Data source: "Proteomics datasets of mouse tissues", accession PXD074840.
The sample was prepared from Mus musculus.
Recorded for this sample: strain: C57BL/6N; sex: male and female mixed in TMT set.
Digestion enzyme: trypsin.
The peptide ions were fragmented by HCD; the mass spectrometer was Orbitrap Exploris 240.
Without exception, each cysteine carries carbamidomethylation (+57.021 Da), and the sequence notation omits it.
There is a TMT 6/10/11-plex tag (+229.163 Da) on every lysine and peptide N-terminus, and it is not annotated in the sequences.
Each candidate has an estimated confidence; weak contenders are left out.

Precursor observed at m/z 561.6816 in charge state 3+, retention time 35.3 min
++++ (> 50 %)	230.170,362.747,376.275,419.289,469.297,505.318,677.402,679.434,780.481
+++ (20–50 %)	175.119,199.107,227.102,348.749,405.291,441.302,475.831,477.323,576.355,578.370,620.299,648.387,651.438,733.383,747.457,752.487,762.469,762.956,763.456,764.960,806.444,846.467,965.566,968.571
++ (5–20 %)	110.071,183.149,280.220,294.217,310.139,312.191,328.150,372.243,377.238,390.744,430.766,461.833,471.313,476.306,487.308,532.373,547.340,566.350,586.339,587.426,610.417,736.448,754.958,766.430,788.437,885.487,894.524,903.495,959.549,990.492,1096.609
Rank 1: KHLIIGVSSDR
Probability: 99%
Also possible: none found
Monoisotopic mass: 1682.0245 Da
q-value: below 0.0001
Source protein: ATP synthase F(1) complex subunit gamma, mitochondrial (Atp5f1c, Q91VR2)
Species: Mus musculus
Matched peaks: H immonium = 110.071, y1 = 175.119, whole tag = 230.170, b1++ = 294.217, b2++ = 362.747, b3++ = 419.289, b4++ = 475.831, b5++ = 532.373, b1 = 587.426, b7++ = 610.417, y6 = 620.299, y7 = 733.383, b10++ = 754.958, y8 = 846.467, y9 = 959.549, y10 = 1096.609